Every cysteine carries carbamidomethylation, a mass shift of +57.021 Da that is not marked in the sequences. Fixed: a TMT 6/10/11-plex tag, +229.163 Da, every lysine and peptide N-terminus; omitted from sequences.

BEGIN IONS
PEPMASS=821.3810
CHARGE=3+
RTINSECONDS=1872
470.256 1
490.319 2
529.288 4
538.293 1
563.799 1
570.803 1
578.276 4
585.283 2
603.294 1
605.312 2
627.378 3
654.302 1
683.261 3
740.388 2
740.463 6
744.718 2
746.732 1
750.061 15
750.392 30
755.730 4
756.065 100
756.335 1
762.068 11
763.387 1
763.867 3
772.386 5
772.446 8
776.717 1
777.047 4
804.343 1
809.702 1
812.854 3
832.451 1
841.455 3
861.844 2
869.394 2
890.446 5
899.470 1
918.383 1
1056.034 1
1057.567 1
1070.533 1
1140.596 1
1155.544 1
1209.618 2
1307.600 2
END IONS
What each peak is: 490.319 y2, 627.378 y3, 740.463 y4, 1140.596 y8, 570.803 y8++, 1307.600 y9, 654.302 y9++, 890.446 y11++, 683.261 b4, 1155.544 b6, 578.276 b6++, 861.844 b11++, 918.383 b12++, 1209.618 y9-H3PO4, 605.312 y9-H3PO4++, 841.455 y11-H3PO4++, 470.256 b3-H3PO4, 585.283 b4-H3PO4, 1057.567 b6-H3PO4, 529.288 b6-H3PO4++, 812.854 b11-H3PO4++, 869.394 b12-H3PO4++
Peptide call: NGS(+79.97)DKDS(+79.97)GNNDIHNK - secure
Formula: C86[13C]12H161N26[15N]3O40P2; Calculated mass: 2461.1244 Da; Share of listed intensity explained: 21%; Backbone bonds with an ion: 6 of 14; Protein: carnosine N-methyltransferase (PF3D7_0309300, O77329); Residues whose order the peaks leave open: N1-D4, K5-D6, G8-D11, N14-K15

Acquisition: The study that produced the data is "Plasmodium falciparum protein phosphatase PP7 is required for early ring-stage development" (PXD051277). Origin (species): Plasmodium falciparum 3D7. Sample conditions: strain: 3D7 DiCre PP7-HA:loxP; material: schizonts (saponin-lysed parasite pellet); medium: RPMI 1640 with Albumax II in human erythrocytes; extract: SMOAC phosphopeptide enrichment, basic reversed-phase fractionation; tmt channels: vehicle (DMSO) vs rapamycin-induced PP7 disruption, 5 each; fraction: fraction 4. Proteins were subjected to digestion with trypsin. The peptide ions were fragmented by CID; the mass spectrometer was Orbitrap Eclipse.